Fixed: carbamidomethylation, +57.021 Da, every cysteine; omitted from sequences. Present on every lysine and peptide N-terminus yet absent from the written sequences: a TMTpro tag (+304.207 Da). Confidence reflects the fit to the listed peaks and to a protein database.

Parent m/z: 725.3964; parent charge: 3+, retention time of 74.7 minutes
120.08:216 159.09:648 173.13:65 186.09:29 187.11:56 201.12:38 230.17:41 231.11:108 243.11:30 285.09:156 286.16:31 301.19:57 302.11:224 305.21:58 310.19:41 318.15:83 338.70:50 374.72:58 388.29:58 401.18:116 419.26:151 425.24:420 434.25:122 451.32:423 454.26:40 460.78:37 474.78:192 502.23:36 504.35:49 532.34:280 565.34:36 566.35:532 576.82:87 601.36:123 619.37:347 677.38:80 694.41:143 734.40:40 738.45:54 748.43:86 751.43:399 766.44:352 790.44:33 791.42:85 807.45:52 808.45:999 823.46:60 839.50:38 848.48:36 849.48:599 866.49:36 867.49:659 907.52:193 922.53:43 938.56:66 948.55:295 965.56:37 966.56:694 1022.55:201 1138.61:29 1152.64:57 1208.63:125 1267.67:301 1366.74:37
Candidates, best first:
1. NISFTVWDVGGQDK (prob. 99%)
Modified residues: only the fixed ones
Chemical formula: C86[13C]14H154N20[15N]4O29
Precursor error: +0.4 ppm
Matched intensity: 83%
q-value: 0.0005
Measured neutral mass: 2173.167 Da
Order not shown by the fragments: none
Peaks accounted for: [(120.08, "immonium F"), (159.09, "immonium W"), (173.13, "IS-CO internal"), (186.09, "GQ internal"), (201.12, "IS internal"), (243.11, "GGQ internal"), (286.16, "VW internal"), (302.11, "WD internal"), (305.21, "tag ion"), (338.70, "y3-H2O²⁺"), (401.18, "VWD internal"), (419.26, "b1"), (451.32, "y1"), (454.26, "y6²⁺"), (502.23, "TVWD internal"), (504.35, "a2"), (532.34, "b2"), (566.35, "y2"), (601.36, "b3-H2O"), (619.37, "b3"), (677.38, "y3-NH3"), (694.41, "y3"), (734.40, "y4-NH3"), (738.45, "a4"), (748.43, "b4-H2O"), (751.43, "y4"), (766.44, "b4"), (790.44, "y5-H2O"), (791.42, "y5-NH3"), (808.45, "y5"), (839.50, "a5"), (849.48, "b5-H2O"), (867.49, "b5"), (907.52, "y6"), (938.56, "a6"), (948.55, "b6-H2O"), (966.56, "b6"), (1022.55, "y7"), (1152.64, "b7"), (1208.63, "y8"), (1267.67, "b8"), (1366.74, "b9")]

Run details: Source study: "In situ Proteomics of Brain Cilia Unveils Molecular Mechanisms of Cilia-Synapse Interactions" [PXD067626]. Sample from Mus musculus. The protease used was trypsin. For these spectra the fragmentation method was HCD.